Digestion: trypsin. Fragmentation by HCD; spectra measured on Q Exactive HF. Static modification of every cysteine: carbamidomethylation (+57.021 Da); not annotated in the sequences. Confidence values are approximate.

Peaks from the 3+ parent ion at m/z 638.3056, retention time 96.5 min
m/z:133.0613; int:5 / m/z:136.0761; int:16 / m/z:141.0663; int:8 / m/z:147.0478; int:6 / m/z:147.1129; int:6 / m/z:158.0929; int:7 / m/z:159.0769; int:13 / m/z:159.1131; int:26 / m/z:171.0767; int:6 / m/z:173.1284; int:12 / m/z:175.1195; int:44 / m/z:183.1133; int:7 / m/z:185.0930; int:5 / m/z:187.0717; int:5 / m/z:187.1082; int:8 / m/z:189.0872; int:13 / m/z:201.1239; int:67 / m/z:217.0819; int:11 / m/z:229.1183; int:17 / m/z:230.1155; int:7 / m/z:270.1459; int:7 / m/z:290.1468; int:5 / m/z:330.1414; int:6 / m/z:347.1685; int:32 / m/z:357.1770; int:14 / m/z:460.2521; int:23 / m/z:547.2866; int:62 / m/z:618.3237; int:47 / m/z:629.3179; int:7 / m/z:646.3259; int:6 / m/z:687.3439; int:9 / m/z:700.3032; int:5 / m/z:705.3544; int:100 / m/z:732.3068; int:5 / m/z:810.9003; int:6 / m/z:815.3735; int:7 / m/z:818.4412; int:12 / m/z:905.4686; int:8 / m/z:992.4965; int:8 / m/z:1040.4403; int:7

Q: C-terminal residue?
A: Residue: arginine (R).

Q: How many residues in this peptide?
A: Residue count: 18.

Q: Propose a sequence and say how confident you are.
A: DIQM(ox)TQSTSSLSASLGDR [strong, 90%]

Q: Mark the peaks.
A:
141.07  int(SA-H2O)
158.09  y1-NH3
159.08  int(SA)
171.08  int(ST-H2O)
175.12  y1
189.09  int(ST)
201.12  a2
229.12  b2
230.12  int(TQ)
290.15  y2
330.14  y3-NH3
347.17  y3
357.18  b3
460.25  y4
547.29  y5
618.32  y6
687.34  y7-H2O
705.35  y7
818.44  y8
905.47  y9
992.50  y10

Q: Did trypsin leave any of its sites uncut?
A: None present.

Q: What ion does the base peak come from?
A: The annotation at m/z 705.3544 is y7, which stands for the last 7 residues (SASLGDR), charge 1+.

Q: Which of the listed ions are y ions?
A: y1, y2, y3, y4, y5, y6, y7, y8, y9 and y10.